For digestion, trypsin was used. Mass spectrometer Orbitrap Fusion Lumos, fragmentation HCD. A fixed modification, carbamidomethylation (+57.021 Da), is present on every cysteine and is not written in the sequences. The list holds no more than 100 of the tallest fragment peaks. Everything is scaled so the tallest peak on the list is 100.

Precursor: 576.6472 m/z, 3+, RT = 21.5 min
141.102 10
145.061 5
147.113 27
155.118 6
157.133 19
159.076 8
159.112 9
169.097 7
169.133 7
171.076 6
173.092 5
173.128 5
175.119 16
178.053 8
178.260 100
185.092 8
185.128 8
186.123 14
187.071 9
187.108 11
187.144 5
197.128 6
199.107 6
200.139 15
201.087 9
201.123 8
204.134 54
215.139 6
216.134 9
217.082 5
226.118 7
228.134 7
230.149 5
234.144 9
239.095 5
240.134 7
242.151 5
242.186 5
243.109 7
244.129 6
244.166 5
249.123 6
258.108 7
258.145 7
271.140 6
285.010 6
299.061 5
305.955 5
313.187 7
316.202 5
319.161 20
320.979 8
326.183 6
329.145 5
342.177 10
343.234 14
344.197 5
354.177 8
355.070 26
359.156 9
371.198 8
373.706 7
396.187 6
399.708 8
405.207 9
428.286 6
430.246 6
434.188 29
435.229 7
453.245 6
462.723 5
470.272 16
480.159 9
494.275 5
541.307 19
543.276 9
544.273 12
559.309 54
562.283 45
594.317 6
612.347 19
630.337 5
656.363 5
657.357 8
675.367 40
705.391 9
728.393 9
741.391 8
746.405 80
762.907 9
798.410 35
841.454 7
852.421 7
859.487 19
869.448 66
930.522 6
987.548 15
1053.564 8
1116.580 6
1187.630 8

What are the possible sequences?
KAGNVAAEGAIAIKDDGK
Confidence: 99%

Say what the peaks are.
147.113 -> y1 | 204.134 -> y2 | 319.161 -> y3 | 434.188 -> y4 | 562.283 -> y5 | 675.367 -> y6 | 746.405 -> y7 | 373.706 -> y7(2+) | 859.487 -> y8 | 430.246 -> y8(2+) | 930.522 -> y9 | 987.548 -> y10 | 494.275 -> y10(2+) | 1116.580 -> y11 | 1187.630 -> y12 | 594.317 -> y12(2+) | 200.139 -> b2 | 470.272 -> b5 | 541.307 -> b6 | 612.347 -> b7 | 741.391 -> b8 | 798.410 -> b9 | 399.708 -> b9(2+) | 869.448 -> b10 | 435.229 -> b10(2+) | 1053.564 -> b12 | 705.391 -> b15(2+) | 762.907 -> b16(2+) | 186.123 -> y2-18 | 187.108 -> y2-17 | 544.273 -> y5-18 | 657.357 -> y6-18 | 728.393 -> y7-18 | 240.134 -> b3-17 | 354.177 -> b4-17 | 453.245 -> b5-17 | 852.421 -> b10-17 | 841.454 -> a10 | 157.133 -> internal AI-28 | 159.076 -> internal EG-28 | 173.092 -> internal AE-28 | 185.128 -> internal AI | 187.071 -> internal EG | 201.087 -> internal AE | 216.134 -> internal KD-28 | 242.151 -> internal VAA | 242.186 -> internal IK | 243.109 -> internal AGN | 244.129 -> internal KD | 258.108 -> internal AEG | 271.140 -> internal GNV | 313.187 -> internal GAIA | 329.145 -> internal AAEG | 342.177 -> internal AGNV | 359.156 -> internal KDD

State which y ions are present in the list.
y1, y2, y3, y4, y5, y6, y7, y8, y9, y10, y11 and y12.

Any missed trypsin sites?
Number missed: 2, directly after K1 and K14.